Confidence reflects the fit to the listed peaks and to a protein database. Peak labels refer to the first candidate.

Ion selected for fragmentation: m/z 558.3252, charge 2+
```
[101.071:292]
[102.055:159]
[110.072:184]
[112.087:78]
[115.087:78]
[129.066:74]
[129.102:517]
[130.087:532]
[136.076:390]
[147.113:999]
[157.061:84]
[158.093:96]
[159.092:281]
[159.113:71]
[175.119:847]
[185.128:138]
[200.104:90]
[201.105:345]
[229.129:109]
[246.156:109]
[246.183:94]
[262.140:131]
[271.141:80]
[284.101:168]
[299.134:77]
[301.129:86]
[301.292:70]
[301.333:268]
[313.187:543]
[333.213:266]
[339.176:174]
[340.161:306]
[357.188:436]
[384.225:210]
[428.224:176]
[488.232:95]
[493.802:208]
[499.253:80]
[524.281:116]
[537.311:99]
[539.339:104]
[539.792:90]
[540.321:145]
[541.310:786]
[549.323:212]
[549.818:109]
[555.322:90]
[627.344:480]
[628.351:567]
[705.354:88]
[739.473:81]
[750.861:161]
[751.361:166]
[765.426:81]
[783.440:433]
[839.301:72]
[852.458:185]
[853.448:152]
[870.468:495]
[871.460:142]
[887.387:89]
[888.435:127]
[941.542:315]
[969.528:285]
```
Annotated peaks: 147.11 -> y1; 246.18 -> y2; 333.21 -> y3; 493.80 -> y9++; 357.19 -> b3; 555.32 -> b5; 783.44 -> b7; 870.47 -> b8; 969.53 -> b9; 129.10 -> y1-H2O; 130.09 -> y1-NH3; 339.18 -> b3-H2O; 340.16 -> b3-NH3; 537.31 -> b5-H2O; 765.43 -> b7-H2O; 852.46 -> b8-H2O; 853.45 -> b8-NH3; 102.06 -> a1; 941.54 -> a9; 549.32 -> precursor-H2O++; 549.82 -> precursor-NH3++; 112.09 -> Imm-R-NH3
Proposed peptide: EARVVLDSVK
How sure: 99%
Modified residues: none | Formula: C48H86N14O16 | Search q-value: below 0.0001 | Protein's organism: Mus musculus | Observed mass: 1114.636 Da | Order not fixed by the main ion series: A2-R3, L6-D7

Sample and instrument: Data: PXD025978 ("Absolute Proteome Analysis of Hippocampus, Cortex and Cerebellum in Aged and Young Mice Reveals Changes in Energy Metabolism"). The sample was taken from Mus musculus. Enzymatic digestion was performed using trypsin. Note that the data were acquired on Q Exactive HF with HCD fragmentation.